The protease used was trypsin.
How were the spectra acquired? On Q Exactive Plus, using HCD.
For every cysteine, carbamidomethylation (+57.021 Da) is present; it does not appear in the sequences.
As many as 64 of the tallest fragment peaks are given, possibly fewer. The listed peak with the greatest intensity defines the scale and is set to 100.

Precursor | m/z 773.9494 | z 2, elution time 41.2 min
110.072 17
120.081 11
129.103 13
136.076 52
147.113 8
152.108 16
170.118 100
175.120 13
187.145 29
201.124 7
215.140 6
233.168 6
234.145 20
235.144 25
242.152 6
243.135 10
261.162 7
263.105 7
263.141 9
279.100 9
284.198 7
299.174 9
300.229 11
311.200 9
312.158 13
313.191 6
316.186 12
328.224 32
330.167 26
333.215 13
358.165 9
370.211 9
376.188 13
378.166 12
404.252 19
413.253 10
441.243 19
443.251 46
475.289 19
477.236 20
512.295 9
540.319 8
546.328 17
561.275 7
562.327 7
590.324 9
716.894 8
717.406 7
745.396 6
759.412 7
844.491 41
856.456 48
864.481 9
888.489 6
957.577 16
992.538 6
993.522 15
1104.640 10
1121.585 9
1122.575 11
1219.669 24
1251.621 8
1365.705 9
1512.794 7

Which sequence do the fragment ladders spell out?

From precursor m/z 773.9494 and charge 2+, the neutral mass comes to 1545.884 Da.

y ions: C-terminus first, starting mass water plus a proton (19.018):
y1 147.113: +128.095 = K
y2 234.145: +87.032 = S
y3 333.215: +99.070 = V
y4 404.252: +71.037 = A
y5 475.289: +71.037 = A
y6 546.328: +71.039 = A
y? 844.491: +298.163 = a stretch of undetermined residues
y? 957.577: +113.086 = L/I
y? 1104.640: +147.063 = F
y? 1219.669: +115.029 = D
Subtracting the last y ion from MH+: 327.22 = a stretch of undetermined residues

b ladder, starting at 1.007 for a proton, read from the N-terminus:
b? 328.224: +327.217 = a stretch of undetermined residues
b? 443.251: +115.027 = D
b? 590.324: +147.073 = F
b? 888.489: +298.165 = a stretch of undetermined residues

b 888.489 plus y 844.491 differs from the neutral mass plus two protons by 185.08 = a gap that fits A + N, or G + Q (order open)
b 888.489 plus y 546.328 differs from the neutral mass plus two protons by 113.08 = L/I

These steps get as far as [327.217 Da]DFL[185.08 Da]LAAAVSK, leaving the gaps open. Leu and Ile weigh the same, so both are written L.

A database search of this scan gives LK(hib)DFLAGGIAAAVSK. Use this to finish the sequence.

LK(hib) accounts for the 327.217 gap (calc. 327.216).
AGG accounts for the 185.08 gap (calc. 185.080).
The peptide's calculated mass is 1545.877 Da.

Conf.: 0.90
Annotation:
147.113 → y1
234.145 → y2
333.215 → y3
404.252 → y4
475.289 → y5
546.328 → y6
844.491 → y10
957.577 → y11
1104.640 → y12
1219.669 → y13
717.406 → y14++
328.224 → b2
443.251 → b3
590.324 → b4
888.489 → b8
129.103 → y1-H2O
316.186 → y3-NH3
311.200 → b2-NH3
300.229 → a2
562.327 → a4
242.152 → internal LAG
299.174 → internal LAGG
376.188 → internal DFL
477.236 → internal K(hib)DF
120.081 → imm F